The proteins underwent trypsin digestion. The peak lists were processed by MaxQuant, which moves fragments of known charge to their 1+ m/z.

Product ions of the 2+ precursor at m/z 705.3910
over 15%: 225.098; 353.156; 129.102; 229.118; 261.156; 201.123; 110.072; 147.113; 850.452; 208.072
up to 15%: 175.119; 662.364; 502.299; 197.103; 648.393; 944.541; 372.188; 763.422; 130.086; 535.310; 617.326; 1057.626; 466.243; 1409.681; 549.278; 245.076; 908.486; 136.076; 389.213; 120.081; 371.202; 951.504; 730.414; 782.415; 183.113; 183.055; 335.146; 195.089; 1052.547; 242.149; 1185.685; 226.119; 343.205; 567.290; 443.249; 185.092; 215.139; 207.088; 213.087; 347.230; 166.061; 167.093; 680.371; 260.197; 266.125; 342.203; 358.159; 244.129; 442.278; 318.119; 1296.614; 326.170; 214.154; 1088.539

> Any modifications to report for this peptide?
No modifications to list.

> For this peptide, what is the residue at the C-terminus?
Residue: lysine (K).

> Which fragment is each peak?
y1 +K	147.113
y2 +N	261.156
y3 +Q	389.213
y4 +I	502.299
y5 +D	617.326
y6 +L	730.414
y8 +TI	944.541
y9 +I	1057.626
y10 +Q	1185.685
b2 +SH	225.098
b3 +Q	353.156
b4 +I	466.243
b5 +T	567.290
b6 +I	680.371
b8 +LD	908.486
y1-H2O	129.102
y1-NH3	130.086
y2-NH3	244.129
y3-H2O	371.202
y3-NH3	372.188
b2-H2O	207.088
b3-H2O	335.146
b5-H2O	549.278
b6-H2O	662.364
a2	197.103
int(LD-CO)	201.123
int(QI-CO)	214.154
int(IT)	215.139
int(LD)	229.118
int(QI)	242.149
int(HQ)	266.125
int(ILD)	342.203
int(TILD)	443.249
imm H	110.072

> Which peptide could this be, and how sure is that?
SHQITILDIQNK
Match confidence: 99%
Alternatives: none found

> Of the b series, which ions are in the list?
b2, b3, b4, b5, b6 and b8.

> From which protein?
Vacuolar protein sorting-associated protein 11 homolog (LOC118271823, A0A9R0D880, Spodoptera frugiperda), residues 284 to 295 (other genes whose proteins hold it: 1).